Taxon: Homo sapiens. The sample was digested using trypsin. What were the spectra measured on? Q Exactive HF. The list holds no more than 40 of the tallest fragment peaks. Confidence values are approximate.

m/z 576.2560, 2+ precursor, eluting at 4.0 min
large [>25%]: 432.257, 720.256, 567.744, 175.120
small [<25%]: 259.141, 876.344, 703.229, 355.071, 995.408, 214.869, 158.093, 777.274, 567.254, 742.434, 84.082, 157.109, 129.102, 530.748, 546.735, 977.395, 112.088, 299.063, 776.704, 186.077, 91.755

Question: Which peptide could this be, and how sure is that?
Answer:
#1 RC(cam)C(cam)QDGVTR [99%]

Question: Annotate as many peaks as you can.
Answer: 175.120: y1, 432.257: y4, 995.408: y8, 720.256: b5, 777.274: b6, 876.344: b7, 977.395: b8, 157.109: y1-H2O, 158.093: y1-NH3, 259.141: y2-NH3, 703.229: b5-NH3, 567.254: precursor-H2O 2+, 567.744: precursor-NH3 2+, 112.088: Imm-R-NH3

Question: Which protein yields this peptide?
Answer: Complement C4-A (C4A, P0C0L4), residues 701 to 709 (not unique: other genes encoding it, 1).

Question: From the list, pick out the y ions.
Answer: y1, y4 and y8.